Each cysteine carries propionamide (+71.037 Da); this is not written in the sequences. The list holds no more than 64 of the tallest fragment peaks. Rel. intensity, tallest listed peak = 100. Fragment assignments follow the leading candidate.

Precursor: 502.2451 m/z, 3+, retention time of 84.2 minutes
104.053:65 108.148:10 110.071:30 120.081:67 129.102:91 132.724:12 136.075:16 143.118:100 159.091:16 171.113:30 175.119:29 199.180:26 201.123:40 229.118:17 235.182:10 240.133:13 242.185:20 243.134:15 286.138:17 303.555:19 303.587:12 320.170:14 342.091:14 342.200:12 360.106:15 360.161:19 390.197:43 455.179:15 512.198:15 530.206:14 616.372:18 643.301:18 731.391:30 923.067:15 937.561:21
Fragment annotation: 390.197 y3+ +KEN; 616.372 y5+ +LL; 731.391 y6+ +D; 171.113 b2+ +GI; 530.206 b5+ +EDD; 643.301 b6+ +L; 512.198 b5-H2O+; 143.118 a2+; 342.091 internal EDD-H2O; 342.200 internal DLL; 360.106 internal EDD; 360.161 internal DLM; 104.053 immonium M
Peptide: GIEDDLMDLLKEN
Estimated probability: 99%
Chemical formula: C63H105N15O25S; Calculated mass: 1503.7127 Da; Precursor mass error: +0.5 ppm; Species: Bos taurus; Order taken from the database: G1-I2, E3-D5, K11-N13

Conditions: The analysed material came from Bos taurus. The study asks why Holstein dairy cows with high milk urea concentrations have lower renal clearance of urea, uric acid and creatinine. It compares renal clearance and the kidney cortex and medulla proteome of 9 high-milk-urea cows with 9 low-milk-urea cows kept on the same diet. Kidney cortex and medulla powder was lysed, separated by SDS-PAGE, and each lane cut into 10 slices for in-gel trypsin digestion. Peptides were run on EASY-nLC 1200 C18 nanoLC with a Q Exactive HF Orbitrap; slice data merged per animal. Sample details: strain: German Holstein; material: kidney cortex and medulla; medium: total mixed ration, 15% crude protein. Digestion protease: trypsin. The instrument in this experiment was Q Exactive HF.